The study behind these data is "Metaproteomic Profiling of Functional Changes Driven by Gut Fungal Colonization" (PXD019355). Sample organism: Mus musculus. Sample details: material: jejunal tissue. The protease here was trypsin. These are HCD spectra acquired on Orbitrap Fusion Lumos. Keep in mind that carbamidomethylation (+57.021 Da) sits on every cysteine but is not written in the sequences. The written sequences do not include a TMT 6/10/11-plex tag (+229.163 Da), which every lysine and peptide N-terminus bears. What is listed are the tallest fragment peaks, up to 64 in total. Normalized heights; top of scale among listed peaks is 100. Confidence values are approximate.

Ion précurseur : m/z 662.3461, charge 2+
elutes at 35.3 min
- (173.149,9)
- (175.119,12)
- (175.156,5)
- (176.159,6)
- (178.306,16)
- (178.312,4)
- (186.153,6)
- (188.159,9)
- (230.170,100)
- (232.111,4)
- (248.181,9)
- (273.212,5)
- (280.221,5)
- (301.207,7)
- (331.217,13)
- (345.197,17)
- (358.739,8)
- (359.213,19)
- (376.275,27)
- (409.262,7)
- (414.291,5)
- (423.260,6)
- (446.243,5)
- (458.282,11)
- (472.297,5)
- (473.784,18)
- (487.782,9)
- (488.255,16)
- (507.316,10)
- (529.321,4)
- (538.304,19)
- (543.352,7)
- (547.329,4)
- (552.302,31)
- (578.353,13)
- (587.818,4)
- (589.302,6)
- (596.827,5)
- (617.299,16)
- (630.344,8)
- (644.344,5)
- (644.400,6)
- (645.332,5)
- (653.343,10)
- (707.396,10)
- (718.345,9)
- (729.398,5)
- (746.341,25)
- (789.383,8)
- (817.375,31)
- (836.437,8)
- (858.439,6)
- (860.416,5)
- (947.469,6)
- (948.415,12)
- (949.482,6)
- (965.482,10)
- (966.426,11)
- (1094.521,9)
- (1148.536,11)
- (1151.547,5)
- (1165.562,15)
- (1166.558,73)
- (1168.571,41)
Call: EEEEAMK
Confidence: 99%
Could also be: none in contention
Mods: only the fixed ones | Elemental formula: C50[13C]8H96N10[15N]2O20S | Calculated monoisotopic mass: 1322.6794 Da | Precursor mass error: -1.3 ppm | Intensity explained: 44% | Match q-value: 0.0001 | Source protein: Sodium/glucose cotransporter 1 (Slc5a1, Q8C3K6) | Location: 624-630 | Stretches of unproven order: none
Fragment ions: 376.275 (y1) | 507.316 (y2) | 578.353 (y3) | 707.396 (y4) | 836.437 (y5) | 965.482 (y6) | 359.213 (b1) | 488.255 (b2) | 617.299 (b3) | 746.341 (b4) | 817.375 (b5) | 948.415 (b6) | 345.197 (y4-H2O(2+)) | 947.469 (y6-H2O) | 331.217 (a1) | 589.302 (a3) | 718.345 (a4) | 789.383 (a5) | 653.343 (parent-H2O(2+)) | 230.170 (cleaved tag)